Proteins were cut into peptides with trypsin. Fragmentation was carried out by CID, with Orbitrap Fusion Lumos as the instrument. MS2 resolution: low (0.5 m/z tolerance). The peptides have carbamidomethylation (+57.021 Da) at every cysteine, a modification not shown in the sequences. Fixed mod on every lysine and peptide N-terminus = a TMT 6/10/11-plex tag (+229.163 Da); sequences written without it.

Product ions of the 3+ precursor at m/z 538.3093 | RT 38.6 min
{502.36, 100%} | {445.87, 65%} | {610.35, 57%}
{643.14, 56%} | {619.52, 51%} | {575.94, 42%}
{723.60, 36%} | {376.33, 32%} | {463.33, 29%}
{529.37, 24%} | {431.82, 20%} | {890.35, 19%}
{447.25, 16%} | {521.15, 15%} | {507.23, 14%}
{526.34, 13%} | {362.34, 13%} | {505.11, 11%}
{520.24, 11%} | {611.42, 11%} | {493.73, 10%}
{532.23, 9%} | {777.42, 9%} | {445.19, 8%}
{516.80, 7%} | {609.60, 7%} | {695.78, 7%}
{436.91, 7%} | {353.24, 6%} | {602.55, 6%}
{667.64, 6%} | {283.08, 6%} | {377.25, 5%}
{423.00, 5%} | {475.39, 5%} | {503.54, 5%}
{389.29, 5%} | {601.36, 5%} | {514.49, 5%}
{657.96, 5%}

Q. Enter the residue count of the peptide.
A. A total of 11 residues.

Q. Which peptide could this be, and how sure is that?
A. ATNGM[Oxidation]GIIFSK
Match probability: 99%

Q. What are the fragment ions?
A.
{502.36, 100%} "b8(2+)" | {445.87, 65%} "b7(2+)" | {610.35, 57%} "y3"
{643.14, 56%} "?" | {619.52, 51%} "b10(2+)" | {575.94, 42%} "b9(2+)"
{723.60, 36%} "y4" | {376.33, 32%} "y1" | {463.33, 29%} "y2"
{529.37, 24%} "?" | {431.82, 20%} "?" | {890.35, 19%} "b7"
{447.25, 16%} "y6(2+)" | {521.15, 15%} "y7(2+)" | {507.23, 14%} "?"
{526.34, 13%} "?" | {362.34, 13%} "y4(2+)" | {505.11, 11%} "?"
{520.24, 11%} "?" | {611.42, 11%} "y3+i" | {493.73, 10%} "?"
{532.23, 9%} "?" | {777.42, 9%} "b6" | {445.19, 8%} "?"
{516.80, 7%} "?" | {609.60, 7%} "?" | {695.78, 7%} "?"
{436.91, 7%} "b7-H2O(2+)" | {353.24, 6%} "?" | {602.55, 6%} "?"
{667.64, 6%} "?" | {283.08, 6%} "?" | {377.25, 5%} "y1+i"
{423.00, 5%} "?" | {475.39, 5%} "?" | {503.54, 5%} "?"
{389.29, 5%} "b6(2+)" | {601.36, 5%} "?" | {514.49, 5%} "?"
{657.96, 5%} "?"

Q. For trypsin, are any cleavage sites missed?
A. No missed cleavages.

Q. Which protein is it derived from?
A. Cytochrome P450 2C50 (Cyp2c50, Q91X77), residues 106 to 116.